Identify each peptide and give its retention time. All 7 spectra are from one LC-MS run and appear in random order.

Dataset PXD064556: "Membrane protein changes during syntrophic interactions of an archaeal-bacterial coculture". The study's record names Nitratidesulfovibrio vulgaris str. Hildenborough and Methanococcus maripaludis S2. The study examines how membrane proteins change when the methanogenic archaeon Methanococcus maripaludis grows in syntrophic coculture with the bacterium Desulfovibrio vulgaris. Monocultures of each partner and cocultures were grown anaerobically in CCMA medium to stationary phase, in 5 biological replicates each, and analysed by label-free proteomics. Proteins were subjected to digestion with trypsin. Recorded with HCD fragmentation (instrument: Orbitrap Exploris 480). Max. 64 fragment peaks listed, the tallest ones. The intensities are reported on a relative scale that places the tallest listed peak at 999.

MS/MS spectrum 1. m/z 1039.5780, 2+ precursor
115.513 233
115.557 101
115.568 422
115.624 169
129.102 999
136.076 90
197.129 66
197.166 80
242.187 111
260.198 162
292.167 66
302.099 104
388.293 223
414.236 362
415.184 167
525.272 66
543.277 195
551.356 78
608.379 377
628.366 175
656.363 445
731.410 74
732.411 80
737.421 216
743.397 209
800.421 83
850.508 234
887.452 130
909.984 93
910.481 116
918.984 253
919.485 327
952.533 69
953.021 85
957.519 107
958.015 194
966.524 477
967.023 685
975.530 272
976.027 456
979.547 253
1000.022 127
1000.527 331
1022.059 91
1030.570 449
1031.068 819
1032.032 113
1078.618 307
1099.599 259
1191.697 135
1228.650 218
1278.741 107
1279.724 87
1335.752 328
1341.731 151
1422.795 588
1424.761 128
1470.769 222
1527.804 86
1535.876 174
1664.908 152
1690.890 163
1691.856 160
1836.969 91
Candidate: KIGDEISGSIVELEGYKLK (prob. 99%)
Peak labels: 129.102 (y(1)-H2O); 136.076 (immonium Y); 242.187 (b(2)); 260.198 (y(2)); 292.167 (int(YK)); 302.099 (int(GDE)); 388.293 (y(3)); 414.236 (b(4)); 415.184 (int(IGDE)); 525.272 (b(5)-H2O); 543.277 (b(5)); 551.356 (y(4)); 608.379 (y(5)); 628.366 (a(6)); 656.363 (b(6)); 737.421 (y(6)); 743.397 (b(7)); 800.421 (b(8)); 850.508 (y(7)); 887.452 (b(9)); 909.984 (b(17)++); 910.481 (y(17)-NH3++); 918.984 (y(17)++); 919.485 (y(17)++ isotope); 957.519 (b(18)-H2O++); 958.015 (b(18)-NH3++); 966.524 (b(18)++); 967.023 (y(18)-NH3++); 975.530 (y(18)++); 976.027 (y(18)++ isotope); 979.547 (y(8)); 1000.527 (b(10)); 1030.570 (p-H2O++); 1031.068 (p-NH3++); 1078.618 (y(9)); 1099.599 (b(11)); 1191.697 (y(10)); 1228.650 (b(12)); 1278.741 (y(11)); 1335.752 (y(12)); 1341.731 (b(13)); 1422.795 (y(13)); 1470.769 (b(14)); 1527.804 (b(15)); 1535.876 (y(14)); 1664.908 (y(15)); 1836.969 (y(17))
RT (min): 33.1

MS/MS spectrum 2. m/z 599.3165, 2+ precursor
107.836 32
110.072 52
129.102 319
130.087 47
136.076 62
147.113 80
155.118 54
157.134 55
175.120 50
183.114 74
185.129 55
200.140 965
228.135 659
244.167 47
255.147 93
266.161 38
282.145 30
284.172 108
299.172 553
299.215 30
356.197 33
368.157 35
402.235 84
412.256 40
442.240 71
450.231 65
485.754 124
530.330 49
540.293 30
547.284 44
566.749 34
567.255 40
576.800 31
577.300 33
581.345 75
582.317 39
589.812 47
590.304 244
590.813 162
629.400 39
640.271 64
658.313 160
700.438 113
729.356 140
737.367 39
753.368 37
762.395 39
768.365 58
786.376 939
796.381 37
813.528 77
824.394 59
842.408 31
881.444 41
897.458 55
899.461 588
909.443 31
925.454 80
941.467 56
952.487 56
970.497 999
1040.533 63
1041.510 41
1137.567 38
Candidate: NIALGASESAHK (prob. 99%)
Peak labels: 110.072 (immonium H); 129.102 (y(1)-H2O); 130.087 (y(1)-NH3); 147.113 (y(1)); 157.134 (int(IA-CO)); 185.129 (int(IA)); 200.140 (a(2)); 228.135 (b(2)); 266.161 (y(2)-H2O); 282.145 (b(3)-NH3); 284.172 (y(2)); 299.172 (b(3)); 412.256 (b(4)); 442.240 (y(4)); 450.231 (y(9)++); 485.754 (y(10)++); 590.304 (p-H2O++); 658.313 (y(6)); 729.356 (y(7)); 768.365 (y(8)-H2O); 786.376 (y(8)); 881.444 (y(9)-H2O); 899.461 (y(9)); 952.487 (y(10)-H2O); 970.497 (y(10))
RT (min): 13.2

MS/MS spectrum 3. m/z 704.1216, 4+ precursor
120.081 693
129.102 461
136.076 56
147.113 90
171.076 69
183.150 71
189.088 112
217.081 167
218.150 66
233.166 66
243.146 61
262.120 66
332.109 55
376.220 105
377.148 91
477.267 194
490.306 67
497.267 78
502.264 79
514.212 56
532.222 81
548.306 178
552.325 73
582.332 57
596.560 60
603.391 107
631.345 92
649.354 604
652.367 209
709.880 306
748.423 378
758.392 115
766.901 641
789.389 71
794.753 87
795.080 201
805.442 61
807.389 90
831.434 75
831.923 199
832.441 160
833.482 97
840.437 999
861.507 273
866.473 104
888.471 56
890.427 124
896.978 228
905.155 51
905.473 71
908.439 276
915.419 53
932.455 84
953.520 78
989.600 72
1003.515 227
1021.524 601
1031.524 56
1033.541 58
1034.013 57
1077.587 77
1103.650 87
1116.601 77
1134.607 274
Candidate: TDDSLKFTLIFNDAENKLVTATGTAK (prob. 99%)
Peak labels: 120.081 (immonium F); 129.102 (y(1)-H2O); 147.113 (y(1)); 189.088 (a(2)); 217.081 (b(2)); 218.150 (y(2)); 243.146 (int(NK)); 262.120 (int(FN)); 332.109 (b(3)); 376.220 (y(4)); 377.148 (int(FND)); 477.267 (y(5)); 490.306 (int(LKFT)); 502.264 (b(9)-H2O++); 514.212 (b(5)-H2O); 532.222 (b(5)); 548.306 (y(6)); 552.325 (y(11)++); 631.345 (y(7)-H2O); 649.354 (y(7)); 652.367 (y(13)++); 709.880 (y(14)++); 748.423 (y(8)); 758.392 (y(15)-NH3++); 766.901 (y(15)++); 807.389 (b(7)); 831.434 (y(16)-H2O++); 831.923 (y(16)-NH3++); 840.437 (y(16)++); 861.507 (y(9)); 866.473 (y(24)+++); 888.471 (y(17)-NH3++); 890.427 (b(8)-H2O); 896.978 (y(17)++); 908.439 (b(8)); 953.520 (y(18)++); 989.600 (y(10)); 1003.515 (b(9)-H2O); 1021.524 (b(9)); 1077.587 (y(20)++); 1103.650 (y(11)); 1116.601 (b(10)-H2O); 1134.607 (b(10))
RT (min): 40.7

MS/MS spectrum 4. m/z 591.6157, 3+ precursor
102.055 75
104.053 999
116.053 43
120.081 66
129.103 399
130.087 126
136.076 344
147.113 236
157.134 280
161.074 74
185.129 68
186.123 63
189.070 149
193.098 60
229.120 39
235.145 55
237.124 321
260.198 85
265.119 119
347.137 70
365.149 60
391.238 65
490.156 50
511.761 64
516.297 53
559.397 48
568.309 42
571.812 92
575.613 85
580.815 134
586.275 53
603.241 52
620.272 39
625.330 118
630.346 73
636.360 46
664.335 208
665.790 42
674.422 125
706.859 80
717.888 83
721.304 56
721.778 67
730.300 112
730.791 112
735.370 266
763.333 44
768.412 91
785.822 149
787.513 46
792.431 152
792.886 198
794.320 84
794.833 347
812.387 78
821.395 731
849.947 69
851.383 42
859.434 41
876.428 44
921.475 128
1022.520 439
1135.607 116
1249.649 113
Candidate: MGDGYNITEKGSEMLK (prob. 99%)
Peak labels: 102.055 (immonium E); 104.053 (immonium M); 129.103 (y(1)-H2O); 130.087 (y(1)-NH3); 136.076 (immonium Y); 147.113 (y(1)); 161.074 (a(2)); 186.123 (int(KG)); 189.070 (b(2)); 260.198 (y(2)); 391.238 (y(3)); 511.761 (y(9)++); 568.309 (y(10)++); 625.330 (y(11)++); 664.335 (y(6)); 706.859 (y(12)++); 735.370 (y(13)++); 792.431 (y(7)); 792.886 (y(14)++); 812.387 (y(15)-H2O++); 821.395 (y(15)++); 921.475 (y(8)); 1022.520 (y(9)); 1135.607 (y(10)); 1249.649 (y(11))
RT (min): 23.8

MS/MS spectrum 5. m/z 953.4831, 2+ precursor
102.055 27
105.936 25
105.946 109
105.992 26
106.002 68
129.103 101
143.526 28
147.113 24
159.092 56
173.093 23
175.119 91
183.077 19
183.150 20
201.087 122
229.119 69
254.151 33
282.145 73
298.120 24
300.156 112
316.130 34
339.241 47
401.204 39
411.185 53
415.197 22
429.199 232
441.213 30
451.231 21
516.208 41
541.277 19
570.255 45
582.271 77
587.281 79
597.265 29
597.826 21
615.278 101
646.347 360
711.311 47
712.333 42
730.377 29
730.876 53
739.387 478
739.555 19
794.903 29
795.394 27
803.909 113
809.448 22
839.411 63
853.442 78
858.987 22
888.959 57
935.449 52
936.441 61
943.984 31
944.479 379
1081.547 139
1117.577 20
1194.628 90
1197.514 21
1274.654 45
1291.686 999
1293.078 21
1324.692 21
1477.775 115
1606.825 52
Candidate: EAVEWPIKNKEMFER (prob. 99%)
Peak labels: 102.055 (a(1)); 159.092 (immonium W); 173.093 (a(2)); 175.119 (y(1)); 183.077 (b(2)-H2O); 201.087 (b(2)); 229.119 (int(VE)); 282.145 (b(3)-H2O); 298.120 (int(EW-H2O)); 300.156 (b(3)); 316.130 (int(EW)); 339.241 (int(PIK)); 401.204 (a(4)); 411.185 (b(4)-H2O); 415.197 (int(VEW)); 429.199 (b(4)); 451.231 (y(3)); 541.277 (y(8)++); 582.271 (y(4)); 587.281 (a(5)); 597.265 (b(5)-H2O); 615.278 (b(5)); 646.347 (y(10)++); 711.311 (y(5)); 712.333 (b(6)); 730.377 (y(11)-H2O++); 730.876 (y(11)-NH3++); 739.387 (y(11)++); 794.903 (y(12)-H2O++); 795.394 (y(12)-NH3++); 803.909 (y(12)++); 839.411 (y(6)); 853.442 (y(13)++); 888.959 (y(14)++); 935.449 (y(7)-H2O); 944.479 (p-H2O++); 1081.547 (y(8)); 1194.628 (y(9)); 1274.654 (y(10)-NH3); 1291.686 (y(10)); 1324.692 (b(11)); 1477.775 (y(11))
RT (min): 26.3

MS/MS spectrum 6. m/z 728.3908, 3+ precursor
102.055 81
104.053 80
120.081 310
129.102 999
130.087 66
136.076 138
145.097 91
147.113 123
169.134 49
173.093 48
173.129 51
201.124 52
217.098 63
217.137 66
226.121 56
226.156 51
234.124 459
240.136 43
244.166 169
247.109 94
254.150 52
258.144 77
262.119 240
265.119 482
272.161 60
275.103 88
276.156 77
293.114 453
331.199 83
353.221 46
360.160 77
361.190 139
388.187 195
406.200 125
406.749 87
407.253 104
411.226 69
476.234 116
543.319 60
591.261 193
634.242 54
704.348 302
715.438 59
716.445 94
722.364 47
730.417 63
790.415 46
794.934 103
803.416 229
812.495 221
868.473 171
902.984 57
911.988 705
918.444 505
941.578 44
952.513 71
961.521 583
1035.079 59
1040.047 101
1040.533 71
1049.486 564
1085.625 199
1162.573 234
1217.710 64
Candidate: NFVSFEELMEKIKEKSPK (prob. 99%)
Peak labels: 102.055 (immonium E); 104.053 (immonium M); 120.081 (immonium F); 129.102 (y(1)-H2O); 130.087 (y(1)-NH3); 147.113 (y(1)); 226.156 (y(2)-H2O); 234.124 (a(2)); 244.166 (y(2)); 262.119 (b(2)); 331.199 (y(3)); 361.190 (b(3)); 406.749 (y(7)-NH3++); 730.417 (y(12)++); 794.934 (y(13)++); 812.495 (y(7)-NH3); 868.473 (y(14)++); 902.984 (y(15)-H2O++); 911.988 (y(15)++); 952.513 (y(16)-H2O++); 961.521 (y(16)++)
Likely also present: EYIMDVLDAEEK, charge 2, m/z 727.84; its peaks: 276.156 (y(2)); 293.114 (b(2)); 406.200 (b(3)); 476.234 (y(4)); 591.261 (y(5)); 704.348 (y(6)); 803.416 (y(7)); 918.444 (y(8)); 1049.486 (y(9)); 1162.573 (y(10))
RT (min): 35.6

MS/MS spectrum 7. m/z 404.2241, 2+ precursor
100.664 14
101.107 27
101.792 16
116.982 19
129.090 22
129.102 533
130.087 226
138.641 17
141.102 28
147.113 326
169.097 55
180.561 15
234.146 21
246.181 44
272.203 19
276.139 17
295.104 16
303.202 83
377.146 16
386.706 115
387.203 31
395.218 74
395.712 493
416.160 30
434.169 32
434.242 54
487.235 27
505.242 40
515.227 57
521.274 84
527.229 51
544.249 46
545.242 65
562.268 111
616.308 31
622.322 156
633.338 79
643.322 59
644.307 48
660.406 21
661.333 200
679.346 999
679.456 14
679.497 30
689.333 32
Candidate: KGTSMGVK (prob. 99%)
Peak labels: 101.107 (a(1)); 129.102 (y(1)-H2O); 130.087 (y(1)-NH3); 147.113 (y(1)); 169.097 (b(2)-NH3); 246.181 (y(2)); 303.202 (y(3)); 377.146 (int(GTSM)); 395.218 (p-H2O++); 395.712 (p-NH3++); 434.242 (y(4)); 487.235 (b(5)-H2O); 505.242 (b(5)); 521.274 (y(5)); 544.249 (b(6)-H2O); 545.242 (b(6)-NH3); 562.268 (b(6)); 622.322 (y(6)); 633.338 (a(7)); 643.322 (b(7)-H2O); 644.307 (b(7)-NH3); 661.333 (b(7)); 679.346 (y(7))
RT (min): 7.1